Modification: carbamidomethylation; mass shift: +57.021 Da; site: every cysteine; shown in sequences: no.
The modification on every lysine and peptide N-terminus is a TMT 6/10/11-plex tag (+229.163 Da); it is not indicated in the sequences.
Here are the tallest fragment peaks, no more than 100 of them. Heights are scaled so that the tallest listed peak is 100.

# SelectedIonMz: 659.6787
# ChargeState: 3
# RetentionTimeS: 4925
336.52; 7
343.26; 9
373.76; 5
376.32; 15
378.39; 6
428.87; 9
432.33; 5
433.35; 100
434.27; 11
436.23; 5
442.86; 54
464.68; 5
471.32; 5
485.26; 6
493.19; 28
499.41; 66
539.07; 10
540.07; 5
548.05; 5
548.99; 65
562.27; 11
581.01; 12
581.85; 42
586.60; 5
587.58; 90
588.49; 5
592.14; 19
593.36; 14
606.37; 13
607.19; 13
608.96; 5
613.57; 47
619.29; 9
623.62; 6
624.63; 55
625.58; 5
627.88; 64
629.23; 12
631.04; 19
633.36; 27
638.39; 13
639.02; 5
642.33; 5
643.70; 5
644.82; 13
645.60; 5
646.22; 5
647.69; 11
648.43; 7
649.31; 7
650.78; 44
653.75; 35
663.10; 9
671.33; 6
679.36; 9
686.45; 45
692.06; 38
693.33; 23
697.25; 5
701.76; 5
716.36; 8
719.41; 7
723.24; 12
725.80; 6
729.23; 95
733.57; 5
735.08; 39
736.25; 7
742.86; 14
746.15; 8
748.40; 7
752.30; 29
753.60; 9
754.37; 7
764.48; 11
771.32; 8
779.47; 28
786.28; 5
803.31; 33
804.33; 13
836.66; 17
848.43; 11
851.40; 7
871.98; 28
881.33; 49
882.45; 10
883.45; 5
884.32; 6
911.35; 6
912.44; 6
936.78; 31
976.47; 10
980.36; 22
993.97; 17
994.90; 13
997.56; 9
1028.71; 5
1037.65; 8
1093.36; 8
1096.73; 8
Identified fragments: 436.23 y3 | 493.19 y4 | 592.14 y5 | 752.30 y6 | 881.33 y7 | 980.36 y8 | 1093.36 y9 | 442.86 b6^2 | 997.56 b7 | 499.41 b7^2 | 1096.73 b8 | 548.99 b8^2 | 613.57 b9^2 | 693.33 b10^2 | 742.86 b11^2 | 771.32 b12^2 | 851.40 b13^2 | 653.75 precursor-18^3 | 882.45 y7+i
Leading candidate: RAALNELVECVGCTR 99%
Formula: C78[13C]4H142N25[15N]O26S2; Calculated mass: 1976.0135 Da; Error: +0.4 ppm; Cleavages seen: 8 of 14; Protein match: Serine/threonine-protein phosphatase 2A 56 kDa regulatory subunit beta isoform (Ppp2r5b, Q6PD28); Protein positions: 104-118; Precursor neutral mass: 1976.014 Da

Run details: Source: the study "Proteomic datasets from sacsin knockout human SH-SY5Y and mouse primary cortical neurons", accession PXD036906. The specimen is from Mus musculus. Proteins were digested with trypsin. Fragmentation method: CID. Low-resolution MS/MS; allow 0.5 m/z on fragment masses.